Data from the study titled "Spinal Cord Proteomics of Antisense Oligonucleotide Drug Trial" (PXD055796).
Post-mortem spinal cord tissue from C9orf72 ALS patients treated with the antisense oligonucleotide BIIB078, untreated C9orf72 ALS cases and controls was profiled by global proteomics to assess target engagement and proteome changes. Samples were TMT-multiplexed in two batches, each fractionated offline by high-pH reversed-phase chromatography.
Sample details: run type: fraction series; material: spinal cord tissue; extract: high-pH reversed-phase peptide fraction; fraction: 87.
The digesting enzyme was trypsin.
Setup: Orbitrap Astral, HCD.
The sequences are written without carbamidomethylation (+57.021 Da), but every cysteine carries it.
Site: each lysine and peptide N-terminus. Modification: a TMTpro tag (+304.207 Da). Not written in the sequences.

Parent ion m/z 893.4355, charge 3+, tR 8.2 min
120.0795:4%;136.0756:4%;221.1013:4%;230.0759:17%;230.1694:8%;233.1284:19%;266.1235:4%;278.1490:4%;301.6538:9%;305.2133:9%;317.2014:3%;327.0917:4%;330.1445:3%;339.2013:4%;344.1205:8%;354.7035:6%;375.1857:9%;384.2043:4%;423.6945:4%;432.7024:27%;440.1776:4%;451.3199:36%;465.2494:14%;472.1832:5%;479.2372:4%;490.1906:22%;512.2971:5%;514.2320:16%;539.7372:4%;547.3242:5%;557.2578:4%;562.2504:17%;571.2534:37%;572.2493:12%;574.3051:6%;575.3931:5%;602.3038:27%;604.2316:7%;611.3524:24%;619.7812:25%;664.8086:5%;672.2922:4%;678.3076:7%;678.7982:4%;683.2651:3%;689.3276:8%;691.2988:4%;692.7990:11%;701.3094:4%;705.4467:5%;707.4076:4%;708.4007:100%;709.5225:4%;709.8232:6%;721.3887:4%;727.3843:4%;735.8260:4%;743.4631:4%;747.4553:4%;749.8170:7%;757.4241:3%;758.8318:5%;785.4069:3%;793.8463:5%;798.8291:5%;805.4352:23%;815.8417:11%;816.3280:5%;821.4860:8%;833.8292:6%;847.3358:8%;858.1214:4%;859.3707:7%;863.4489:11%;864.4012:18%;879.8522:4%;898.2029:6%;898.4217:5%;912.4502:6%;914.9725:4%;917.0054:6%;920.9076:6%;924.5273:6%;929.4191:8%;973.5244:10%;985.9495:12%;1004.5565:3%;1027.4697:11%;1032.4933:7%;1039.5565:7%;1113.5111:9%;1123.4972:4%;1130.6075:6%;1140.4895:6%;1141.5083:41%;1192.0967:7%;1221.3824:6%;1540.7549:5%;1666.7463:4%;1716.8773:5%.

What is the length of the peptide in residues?
It contains 16 residues.

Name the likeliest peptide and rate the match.
CHFDYNPYNDNLIPCK
Confidence in the match: almost certain
Alternative assignments: -

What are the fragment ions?
708.4007 y3; 1141.5083 b6; 571.2534 b6(2+); 451.3199 y1; 602.3038 b2; 432.7024 b4(2+); 619.7812 b7(2+); 611.3524 y2; 490.1906 DYNP internal; 864.4012 b4; 230.0759 ND internal; 562.2504 b6-18(2+); 514.2320 b5(2+); 465.2494 b1; 985.9495 b13(2+); 815.8417 b10(2+); 1027.4697 b5; 692.7990 b8-17(2+); 301.6538 b2(2+); 305.2133 intact tag; 1113.5111 a6; 375.1857 b3(2+); 929.4191 b12(2+); 821.4860 y4; 344.1205 NDN internal; 604.2316 PYNDN internal; 749.8170 b9-17(2+); 574.3051 a2; 354.7035 y3(2+); 920.9076 b12-17(2+); 1123.4972 b6-18; 721.3887 a3; 136.0756 immonium Y; 120.0795 immonium F; 423.6945 b4-18(2+); 701.3094 b8(2+)

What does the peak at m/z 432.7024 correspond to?
m/z 432.7024: b4(2+), the first 4 residues (CHFD), charge 2+.

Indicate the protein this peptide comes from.
Protein PALS2 (PALS2, Q9NZW5), residues 222 to 237.

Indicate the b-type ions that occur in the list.
b1, b2, b3, b4, b5, b6, b7, b8, b10, b12 and b13.